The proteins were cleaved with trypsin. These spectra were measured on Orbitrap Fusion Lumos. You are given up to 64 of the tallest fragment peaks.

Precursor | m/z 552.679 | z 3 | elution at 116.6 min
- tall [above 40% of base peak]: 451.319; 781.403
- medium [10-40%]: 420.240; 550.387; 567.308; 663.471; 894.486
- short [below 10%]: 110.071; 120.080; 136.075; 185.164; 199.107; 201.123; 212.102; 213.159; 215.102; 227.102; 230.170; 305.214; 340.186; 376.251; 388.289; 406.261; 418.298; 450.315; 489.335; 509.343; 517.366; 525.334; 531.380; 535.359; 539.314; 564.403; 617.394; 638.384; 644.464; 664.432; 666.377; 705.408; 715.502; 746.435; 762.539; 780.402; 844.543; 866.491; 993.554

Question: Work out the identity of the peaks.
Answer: 451.319: y1, 550.387: y2, 663.471: y3, 762.539: y4, 420.240: b1, 567.308: b2, 666.377: b3, 781.403: b4, 894.486: b5, 993.554: b6, 539.314: a2, 638.384: a3, 866.491: a5, 185.164: internal-LV-CO, 213.159: internal-LV, 215.102: internal-VD, 120.080: immonium F, 305.214: intact tag

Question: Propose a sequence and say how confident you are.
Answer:
* [+304.2071]-DFVDLVLVK[+304.2071] (confidence 99%)

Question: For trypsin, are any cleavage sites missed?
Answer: No missed cleavages.

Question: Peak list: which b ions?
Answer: b1, b2, b3, b4, b5 and b6.